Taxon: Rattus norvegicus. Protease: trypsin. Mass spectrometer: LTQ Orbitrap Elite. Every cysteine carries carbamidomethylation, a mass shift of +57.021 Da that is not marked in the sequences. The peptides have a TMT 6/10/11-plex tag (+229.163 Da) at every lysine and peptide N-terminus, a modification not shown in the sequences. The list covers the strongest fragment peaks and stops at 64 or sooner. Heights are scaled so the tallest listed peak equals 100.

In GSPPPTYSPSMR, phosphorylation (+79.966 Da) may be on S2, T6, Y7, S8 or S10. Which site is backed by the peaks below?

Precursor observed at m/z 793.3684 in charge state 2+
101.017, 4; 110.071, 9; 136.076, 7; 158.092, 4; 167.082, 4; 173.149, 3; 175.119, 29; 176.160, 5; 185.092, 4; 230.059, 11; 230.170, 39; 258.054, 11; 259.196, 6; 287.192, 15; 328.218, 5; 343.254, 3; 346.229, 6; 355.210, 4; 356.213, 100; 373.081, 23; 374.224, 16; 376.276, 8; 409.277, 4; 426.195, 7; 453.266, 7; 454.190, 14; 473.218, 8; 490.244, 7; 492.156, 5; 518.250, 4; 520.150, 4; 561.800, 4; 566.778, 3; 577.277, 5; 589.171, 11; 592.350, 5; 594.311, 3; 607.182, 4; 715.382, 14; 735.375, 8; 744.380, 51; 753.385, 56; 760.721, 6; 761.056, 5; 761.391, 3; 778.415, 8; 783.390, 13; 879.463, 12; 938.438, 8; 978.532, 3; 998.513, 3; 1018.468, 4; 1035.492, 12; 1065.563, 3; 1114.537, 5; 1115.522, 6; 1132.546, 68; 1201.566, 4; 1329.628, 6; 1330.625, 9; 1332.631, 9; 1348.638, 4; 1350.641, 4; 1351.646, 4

Ion evidence (b2 at 454.190, y9 at 1035.492 and y10 at 1132.546) fits S2, not T6. b2 at 454.190, y9 at 1035.492 and y10 at 1132.546 will fit S2 but will not fit Y7. S2, not S8, is consistent with b2 at 454.190, y9 at 1035.492 and y10 at 1132.546. The modification is placed on S2, which gives GS(ph)PPPTYSPSMR.

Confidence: 99%
Matched peaks:
- 175.119: y1
- 490.244: y4
- 577.277: y5
- 938.438: y8
- 1035.492: y9
- 518.250: y9²⁺
- 1132.546: y10
- 566.778: y10²⁺
- 287.192: b1
- 454.190: b2
- 158.092: y1-NH3
- 473.218: y4-NH3
- 1018.468: y9-NH3
- 1114.537: y10-H2O
- 1115.522: y10-NH3
- 1201.566: y11-H3PO4
- 356.213: b2-H3PO4
- 453.266: b3-H3PO4
- 998.513: b8-H3PO4
- 259.196: a1
- 426.195: a2
- 744.380: precursor-H3PO4²⁺
- 167.082: internal SP-H2O
- 185.092: internal SP
- 136.076: imm Y
- 230.170: tag ion